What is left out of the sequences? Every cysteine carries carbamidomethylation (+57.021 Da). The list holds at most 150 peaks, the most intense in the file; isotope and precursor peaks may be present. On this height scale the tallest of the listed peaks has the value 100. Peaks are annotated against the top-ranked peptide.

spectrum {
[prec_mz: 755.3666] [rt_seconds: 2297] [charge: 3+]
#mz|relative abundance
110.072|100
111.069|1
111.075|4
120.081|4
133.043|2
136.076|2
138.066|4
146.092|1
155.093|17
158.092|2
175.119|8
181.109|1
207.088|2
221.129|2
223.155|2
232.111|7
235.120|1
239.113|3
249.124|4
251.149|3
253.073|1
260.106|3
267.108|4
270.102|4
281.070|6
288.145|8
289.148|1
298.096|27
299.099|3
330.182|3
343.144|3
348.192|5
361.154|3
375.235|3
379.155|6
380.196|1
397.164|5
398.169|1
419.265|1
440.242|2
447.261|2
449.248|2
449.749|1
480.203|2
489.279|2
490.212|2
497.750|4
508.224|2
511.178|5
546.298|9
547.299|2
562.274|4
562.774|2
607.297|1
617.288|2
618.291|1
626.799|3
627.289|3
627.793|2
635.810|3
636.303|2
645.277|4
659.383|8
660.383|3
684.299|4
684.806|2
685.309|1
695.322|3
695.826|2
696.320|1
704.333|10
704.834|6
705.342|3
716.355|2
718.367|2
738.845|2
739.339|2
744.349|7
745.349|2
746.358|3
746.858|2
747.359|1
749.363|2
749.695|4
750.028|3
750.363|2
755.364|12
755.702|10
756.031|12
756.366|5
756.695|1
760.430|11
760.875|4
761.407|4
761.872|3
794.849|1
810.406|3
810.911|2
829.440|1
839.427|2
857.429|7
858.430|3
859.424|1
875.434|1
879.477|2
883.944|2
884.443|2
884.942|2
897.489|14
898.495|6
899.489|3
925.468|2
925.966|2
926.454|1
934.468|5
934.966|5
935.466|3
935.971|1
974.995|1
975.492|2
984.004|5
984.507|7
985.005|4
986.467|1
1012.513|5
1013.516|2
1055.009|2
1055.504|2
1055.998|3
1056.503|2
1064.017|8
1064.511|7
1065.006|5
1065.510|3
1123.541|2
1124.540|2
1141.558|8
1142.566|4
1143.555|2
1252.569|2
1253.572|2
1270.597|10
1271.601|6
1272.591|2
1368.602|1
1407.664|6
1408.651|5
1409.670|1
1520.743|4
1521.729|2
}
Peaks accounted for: 110.072 (imm. H), 111.075 (imm. H iso1), 120.081 (imm. F), 133.043 (imm. C(cam)), 158.092 (y1-NH3), 175.119 (y1), 221.129 (internal TF-CO), 223.155 (internal LH-CO), 232.111 (internal CV-CO), 239.113 (internal HT), 249.124 (internal TF), 251.149 (internal LH), 260.106 (internal CV), 267.108 (internal HE), 270.102 (a2), 298.096 (b2), 299.099 (b2 iso1), 330.182 (internal VTF-H2O), 343.144 (internal CVT-H2O), 348.192 (internal VTF), 361.154 (internal CVT), 375.235 (y3), 379.155 (b3-H2O), 380.196 (internal LHE), 397.164 (b3), 398.169 (b3 iso1), 440.242 (y8-H2O(2+)), 447.261 (internal VTFV), 449.248 (y8(2+)), 449.749 (y8(2+) iso1), 480.203 (b4-H2O), 489.279 (y4), 497.750 (b8(2+)), 508.224 (internal CVTF), 511.178 (internal HEED), 546.298 (y5), 547.299 (y5 iso1), 562.274 (b9(2+)), 562.774 (b9(2+) iso1), 617.288 (a5), 627.289 (y11-NH3(2+)), 627.793 (y11-NH3(2+) iso1), 635.810 (y11(2+)), 645.277 (b5), 659.383 (y6), 660.383 (y6 iso1), 684.299 (b11(2+)), 684.806 (b11(2+) iso1), 685.309 (b11(2+) iso2), 695.322 (y12-H2O(2+)), 695.826 (y12-H2O(2+) iso1), 704.333 (y12(2+)), 704.834 (y12(2+) iso1), 705.342 (y12(2+) iso2), 716.355 (a6), 744.349 (b6), 745.349 (b6 iso1), 749.363 (precursor-H2O(3+)), 749.695 (precursor-NH3(3+)), 750.028 (precursor-NH3(3+) iso1), 750.363 (precursor-NH3(3+) iso2), 755.364 (precursor(3+)), 755.702 (precursor(3+) iso1), 756.031 (precursor(3+) iso2), 756.366 (precursor(3+) iso3), 760.430 (y7), 760.875 (y13(2+)), 810.406 (y14(2+)), 810.911 (y14(2+) iso1), 829.440 (a7), 839.427 (b7-H2O), 857.429 (b7), 858.430 (b7 iso1), 875.434 (y15-NH3(2+)), 879.477 (y8-H2O), 883.944 (y15(2+)), 884.443 (y15(2+) iso1), 884.942 (y15(2+) iso2), 897.489 (y8), 898.495 (y8 iso1), 925.468 (y16-H2O(2+)), 925.966 (y16-H2O(2+) iso1), 934.468 (y16(2+)), 934.966 (y16(2+) iso1), 935.466 (y16(2+) iso2), 935.971 (y16(2+) iso3), 974.995 (y17-H2O(2+)), 975.492 (y17-H2O(2+) iso1), 984.004 (y17(2+)), 984.507 (y17(2+) iso1), 985.005 (y17(2+) iso2), 1012.513 (y9), 1013.516 (y9 iso1), 1055.009 (y18-H2O(2+)), 1055.504 (y18-H2O(2+) iso1), 1055.998 (y18-H2O(2+) iso2), 1056.503 (y18-H2O(2+) iso3), 1064.017 (y18(2+)), 1064.511 (y18(2+) iso1), 1065.006 (y18(2+) iso2), 1065.510 (y18(2+) iso3), 1123.541 (b9), 1124.540 (y10-NH3), 1141.558 (y10), 1142.566 (y10 iso1), 1252.569 (b10), 1253.572 (y11-NH3), 1270.597 (y11), 1271.601 (y11 iso1), 1407.664 (y12), 1520.743 (y13)
Best hit: HCVTFVLHEEDHTLGNSLR (0.99)
PTMs: only the fixed ones
Chemical formula: C97H150N30O31S
Monoisotopic mass: 2263.0804 Da
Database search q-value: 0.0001
Protein: DNA-directed RNA polymerases I and III subunit RPAC2 (POLR1D, P0DPB6)
Location: 38-56
Species: Homo sapiens
Residues whose order the peaks leave open: S17-L18

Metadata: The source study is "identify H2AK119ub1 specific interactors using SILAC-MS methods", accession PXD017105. The analysed material came from Homo sapiens. Recorded for this sample: strain: HEK293T; material: nuclear extract pull-down; extract: mononucleosome pull-down, in-gel digest; bait: H2AK119ub1 mononucleosome and unmodified H2A mononucleosome mixed. Enzymatic digestion was performed using trypsin. Acquisition: HCD on Q Exactive.